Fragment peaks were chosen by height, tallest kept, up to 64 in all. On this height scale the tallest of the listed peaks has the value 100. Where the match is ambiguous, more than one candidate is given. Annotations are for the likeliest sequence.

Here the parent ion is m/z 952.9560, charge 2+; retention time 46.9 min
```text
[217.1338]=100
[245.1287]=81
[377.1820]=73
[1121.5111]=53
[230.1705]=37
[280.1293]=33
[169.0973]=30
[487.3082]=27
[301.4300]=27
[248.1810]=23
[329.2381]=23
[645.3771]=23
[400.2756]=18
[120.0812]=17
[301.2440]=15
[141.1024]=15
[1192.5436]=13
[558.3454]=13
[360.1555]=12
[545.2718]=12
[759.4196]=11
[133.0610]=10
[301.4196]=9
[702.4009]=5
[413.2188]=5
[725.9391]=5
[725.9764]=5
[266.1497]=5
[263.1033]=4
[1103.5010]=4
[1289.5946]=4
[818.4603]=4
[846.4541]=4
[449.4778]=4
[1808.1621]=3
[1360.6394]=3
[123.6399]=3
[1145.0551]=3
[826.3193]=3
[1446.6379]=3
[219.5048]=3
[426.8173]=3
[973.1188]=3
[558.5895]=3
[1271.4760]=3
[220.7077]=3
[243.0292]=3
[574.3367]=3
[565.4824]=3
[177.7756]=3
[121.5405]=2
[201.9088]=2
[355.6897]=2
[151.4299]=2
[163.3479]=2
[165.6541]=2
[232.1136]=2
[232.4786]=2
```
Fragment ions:
133.0610 y1
280.1293 y2
377.1820 y3
545.2718 y5
329.2381 b1
400.2756 b2
487.3082 b3
558.3454 b4
645.3771 b5
702.4009 b6
759.4196 b7
846.4541 b8
1121.5111 b10
1192.5436 b11
1289.5946 b12
1360.6394 b13
263.1033 y2-NH3
360.1555 y3-NH3
1103.5010 b10-H2O
301.2440 a1
818.4603 a8
141.1024 int AP-CO
169.0973 int AP
217.1338 int PF-CO
245.1287 int PF
266.1497 int PAP
413.2188 int PAPF
120.0812 immonium F
230.1705 whole tag
Possible identities:
1) (tmt)-VASASGGSC(cam)DAPAPAPFN (99%)
Chemical formula: C78[13C]4H126N21[15N]O28S
Monoisotopic mass: 1903.8937 Da
Precursor error: +2.0 ppm
Explained intensity: 83%
Cleavages seen: 15 of 17
Organism: Mus musculus
Observed mass: 1903.897 Da
Residues the ladder does not order: C9-D10, P14-A15

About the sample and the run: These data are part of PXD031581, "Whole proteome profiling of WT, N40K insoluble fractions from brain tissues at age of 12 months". The sample was taken from Mus musculus. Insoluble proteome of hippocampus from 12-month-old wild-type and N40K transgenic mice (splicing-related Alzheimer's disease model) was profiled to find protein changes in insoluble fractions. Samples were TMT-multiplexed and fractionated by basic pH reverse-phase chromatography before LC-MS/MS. Sample details: run type: fraction series; material: hippocampus; time: 12 months of age; extract: RIPA-insoluble fraction (8 M urea, 2% SDS); tmt mix: wild type and N40K transgenic; fraction: 35. Digest: trypsin. For these measurements the instrument was Q Exactive HF and fragmentation was done by HCD.